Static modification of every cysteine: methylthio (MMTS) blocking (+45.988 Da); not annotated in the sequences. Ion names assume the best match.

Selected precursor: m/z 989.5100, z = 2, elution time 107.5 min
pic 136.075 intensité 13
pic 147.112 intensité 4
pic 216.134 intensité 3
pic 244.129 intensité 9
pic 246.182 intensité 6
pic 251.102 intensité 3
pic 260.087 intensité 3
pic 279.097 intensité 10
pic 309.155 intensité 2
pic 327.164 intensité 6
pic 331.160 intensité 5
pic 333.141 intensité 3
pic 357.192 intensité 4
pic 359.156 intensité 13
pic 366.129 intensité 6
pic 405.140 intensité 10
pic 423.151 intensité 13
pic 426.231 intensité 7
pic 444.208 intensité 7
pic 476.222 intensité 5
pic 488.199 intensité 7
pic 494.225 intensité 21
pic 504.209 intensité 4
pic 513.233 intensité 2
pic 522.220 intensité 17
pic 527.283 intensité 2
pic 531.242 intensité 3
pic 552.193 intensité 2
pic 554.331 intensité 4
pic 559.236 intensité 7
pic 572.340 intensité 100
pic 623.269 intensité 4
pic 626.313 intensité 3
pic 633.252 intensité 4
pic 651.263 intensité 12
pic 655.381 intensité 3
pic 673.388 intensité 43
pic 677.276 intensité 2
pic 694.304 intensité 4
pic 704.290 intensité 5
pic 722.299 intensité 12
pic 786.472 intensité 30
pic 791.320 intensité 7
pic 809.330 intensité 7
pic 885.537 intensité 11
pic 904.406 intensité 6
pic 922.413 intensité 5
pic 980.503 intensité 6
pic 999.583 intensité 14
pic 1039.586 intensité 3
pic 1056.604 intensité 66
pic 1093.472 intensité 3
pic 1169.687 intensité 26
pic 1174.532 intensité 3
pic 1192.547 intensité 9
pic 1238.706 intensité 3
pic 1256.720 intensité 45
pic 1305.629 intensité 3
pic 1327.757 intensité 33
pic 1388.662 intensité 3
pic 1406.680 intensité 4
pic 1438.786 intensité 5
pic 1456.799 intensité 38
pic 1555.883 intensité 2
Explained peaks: y1 +K 147.112, y2 +V 246.182, y5 +PTQ 572.340, y6 +T 673.388, y7 +L 786.472, y8 +V 885.537, y9 +N 999.583, y10 +G 1056.604, y11 +L 1169.687, y12 +S 1256.720, y13 +A 1327.757, y14 +E 1456.799, b2 +YD 279.097, b3 +S 366.129, b4 +G 423.151, b5 +V 522.220, b6 +E 651.263, b7 +A 722.299, b8 +S 809.330, b9 +L 922.413, b11 +GN 1093.472, b12 +V 1192.547, b13 +L 1305.629, b14 +T 1406.680, y5-H2O 554.331, y6-H2O 655.381, y10-NH3 1039.586, y12-H2O 1238.706, y14-H2O 1438.786, b4-H2O 405.140, b5-H2O 504.209, b6-H2O 633.252, b7-H2O 704.290, b8-H2O 791.320, b9-H2O 904.406, b12-H2O 1174.532, b14-H2O 1388.662, a2 251.102, a5 494.225, a6 623.269, a7 694.304, p-H2O 2+ 980.503, internal-SGV 244.129, internal-DSG 260.087, internal-PTQ-H2O 309.155, internal-PTQ 327.164, internal-DSGV 359.156, imm Y 136.075
Peptide call: YDSGVEASLGNVLTPTQVK [firm, 99%]
Modified residues: none
Cleavages seen: 15 of 18
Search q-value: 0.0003
Order taken from the database: Y1-D2, P15-Q17

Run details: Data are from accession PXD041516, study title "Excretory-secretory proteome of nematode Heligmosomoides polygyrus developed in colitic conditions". The specimen is from Heligmosomoides polygyrus bakeri. Sample conditions: material: excretory-secretory products; time: L4 stage (6 days post infection). Digestion protease: trypsin. The measurements were made on LTQ Orbitrap Elite.